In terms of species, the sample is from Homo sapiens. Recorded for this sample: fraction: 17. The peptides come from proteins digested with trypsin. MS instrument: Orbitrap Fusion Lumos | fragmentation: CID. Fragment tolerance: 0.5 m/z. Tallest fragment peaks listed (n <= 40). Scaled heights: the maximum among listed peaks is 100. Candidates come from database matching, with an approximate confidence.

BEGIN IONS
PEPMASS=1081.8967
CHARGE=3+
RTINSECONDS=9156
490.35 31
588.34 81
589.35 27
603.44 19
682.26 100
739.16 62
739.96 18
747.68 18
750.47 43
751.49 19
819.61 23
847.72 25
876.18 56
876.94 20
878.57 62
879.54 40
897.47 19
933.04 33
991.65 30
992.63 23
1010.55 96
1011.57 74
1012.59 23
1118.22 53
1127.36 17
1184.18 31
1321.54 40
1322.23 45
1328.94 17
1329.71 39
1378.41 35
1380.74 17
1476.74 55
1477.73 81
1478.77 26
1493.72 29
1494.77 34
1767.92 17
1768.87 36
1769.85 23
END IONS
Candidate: [TMT6plex]-ETQPPDLPTTALGGC[Carbamidomethyl]PSDWIQFLNK[TMT6plex] (confident)
Modified residues: a TMT 6/10/11-plex tag on the N-terminus, carbamidomethylation on C15 and a TMT 6/10/11-plex tag on K25; Precursor error: -0.1 ppm
Labelled peaks:
- b7, 1010.55
- b3, 588.34
- b7 13C, 1011.57
- y5, 878.57
- y10 2+, 739.16
- y13 2+, 876.18
- y10, 1476.74
- y4, 750.47
- b22 2+, 1321.54
- y5 13C, 879.54
- y2, 490.35
- y6, 991.65
- b12, 1493.72
- b3 13C, 589.35
- y12 2+, 847.72
- y6 13C, 992.63
- y4 13C, 751.49
- b6, 897.47
- y3, 603.44
- b12 2+, 747.68
- b11, 1380.74
- y22 2+, 1328.94
- b15, 1767.92
- b19 2+, 1127.36